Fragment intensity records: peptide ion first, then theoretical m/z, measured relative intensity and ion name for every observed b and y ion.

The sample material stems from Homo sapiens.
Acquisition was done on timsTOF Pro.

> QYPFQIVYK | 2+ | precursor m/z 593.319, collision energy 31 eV
```text
409.245/62 <y3>
522.329/10 <y4>
650.387/39 <y5>
797.456/45 <y6>
894.508/23 <y7>
1057.572/100 <y8>
```

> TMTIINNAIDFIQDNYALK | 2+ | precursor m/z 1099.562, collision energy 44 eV
```text
331.234/56 <y3>
334.143/40 <b3>
447.227/73 <b4>
494.297/50 <y4>
560.311/61 <b5>
608.340/27 <y5>
674.354/10 <b6>
723.367/51 <y6>
788.397/34 <b7>
851.426/27 <y7>
859.434/37 <b8>
964.510/22 <y8>
972.518/21 <b9>
1087.545/49 <b10>
1111.578/50 <y9>
1226.605/100 <y10>
1339.689/58 <y11>
1347.698/11 <b12>
1410.726/22 <y12>
1475.756/40 <b13>
1524.769/20 <y13>
1590.783/13 <b14>
1638.812/36 <y14>
```

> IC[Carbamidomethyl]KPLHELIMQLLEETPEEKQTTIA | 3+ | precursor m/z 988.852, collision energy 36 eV
```text
405.234/46 <y4>
508.767/76 <y9++>
533.293/57 <y5>
552.815/13 <b9++>
661.388/40 <y6>
682.365/64 <b11++>
738.907/39 <b12++>
749.413/70 <b6>
790.430/43 <y7>
795.449/100 <b13++>
859.970/60 <b14++>
865.446/36 <y15++>
919.473/15 <y8>
975.015/18 <b16++>
991.539/42 <b8>
1016.526/42 <y9>
1117.573/15 <y10>
1152.584/61 <b19++>
1216.632/13 <b20++>
1246.616/13 <y11>
1331.185/42 <b22++>
1375.659/51 <y12>
1381.709/61 <b23++>
```

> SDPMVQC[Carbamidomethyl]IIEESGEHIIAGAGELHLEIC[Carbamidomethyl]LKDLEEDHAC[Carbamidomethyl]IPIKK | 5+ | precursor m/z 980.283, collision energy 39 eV
```text
300.119/63 <b3>
431.159/100 <b4>
485.345/24 <y4>
530.228/70 <b5>
658.286/21 <b6>
726.879/23 <y12++>
818.317/22 <b7>
829.496/45 <y7>
913.408/34 <b16++>
931.401/6 <b8>
984.998/27 <y16++>
1041.540/27 <y17++>
1044.485/7 <b9>
1106.061/20 <y18++>
1162.603/28 <y19++>
1231.133/8 <y20++>
1302.570/24 <b11>
1380.707/26 <y23++>
1567.778/15 <y13>
```

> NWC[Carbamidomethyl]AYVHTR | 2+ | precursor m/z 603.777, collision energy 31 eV
```text
276.167/47 <y2>
301.130/31 <b2>
413.226/53 <y3>
461.160/54 <b3>
512.294/56 <y4>
532.197/57 <b4>
675.357/83 <y5>
695.261/22 <b5>
746.394/100 <y6>
906.425/87 <y7>
```

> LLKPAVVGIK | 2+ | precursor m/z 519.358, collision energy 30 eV
```text
416.287/10 <y4>
586.392/39 <y6>
683.445/100 <y7>
778.519/30 <b8>
811.540/61 <y8>
```

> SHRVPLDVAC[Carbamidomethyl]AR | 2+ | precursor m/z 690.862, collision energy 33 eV
```text
477.224/19 <y4>
480.268/40 <b4>
576.292/87 <y5>
577.320/49 <b5>
690.405/49 <b6>
691.319/100 <y6>
805.432/21 <b7>
901.456/47 <y8>
975.537/39 <b9>
1206.605/9 <b11>
```

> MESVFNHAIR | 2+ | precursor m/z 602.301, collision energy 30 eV
```text
261.090/77 <b2>
288.203/34 <y2>
348.122/48 <b3>
359.240/33 <y3>
496.299/59 <y4>
610.342/42 <y5>
757.410/84 <y6>
856.479/100 <y7>
943.511/77 <y8>
1029.482/14 <b9>
1072.553/17 <y9>
```

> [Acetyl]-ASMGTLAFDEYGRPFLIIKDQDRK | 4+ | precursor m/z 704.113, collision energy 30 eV
```text
303.214/28 <y2>
332.127/18 <b3>
389.149/27 <b4>
395.214/71 <y6++>
451.756/43 <y7++>
546.299/37 <y4>
661.326/25 <y5>
686.901/25 <y11++>
764.952/69 <y12++>
789.421/100 <y6>
793.462/21 <y13++>
902.505/23 <y7>
939.515/46 <y15++>
997.029/45 <y16++>
1065.456/23 <b10>
1070.563/39 <y17++>
1106.081/30 <y18++>
```

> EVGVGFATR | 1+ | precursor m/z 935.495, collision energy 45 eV
```text
276.167/94 <y2>
286.140/42 <b3>
494.272/44 <y4>
551.294/100 <y5>
589.298/56 <b6>
660.335/42 <b7>
806.452/94 <y8>
```

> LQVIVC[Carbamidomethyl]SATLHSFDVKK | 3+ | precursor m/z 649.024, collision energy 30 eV
```text
242.150/38 <b2>
275.208/8 <y2>
341.218/13 <b3>
374.276/44 <y3>
430.735/33 <y7++>
454.302/28 <b4>
489.303/40 <y4>
573.319/33 <y10++>
616.835/32 <y11++>
696.851/34 <y12++>
723.404/38 <y6>
746.385/54 <y13++>
802.927/31 <y14++>
852.461/100 <y15++>
860.462/27 <y7>
916.490/6 <y16++>
1074.594/23 <y9>
1145.631/31 <y10>
1232.663/21 <y11>
1392.694/33 <y12>
```

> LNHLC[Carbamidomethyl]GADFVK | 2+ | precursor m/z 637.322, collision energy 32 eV
```text
365.193/74 <b3>
393.250/100 <y3>
478.277/36 <b4>
579.314/10 <y5>
636.335/47 <y6>
638.308/92 <b5>
695.329/22 <b6>
766.366/19 <b7>
796.366/39 <y7>
881.393/43 <b8>
909.450/65 <y8>
1028.462/21 <b9>
1046.509/54 <y9>
1127.530/36 <b10>
```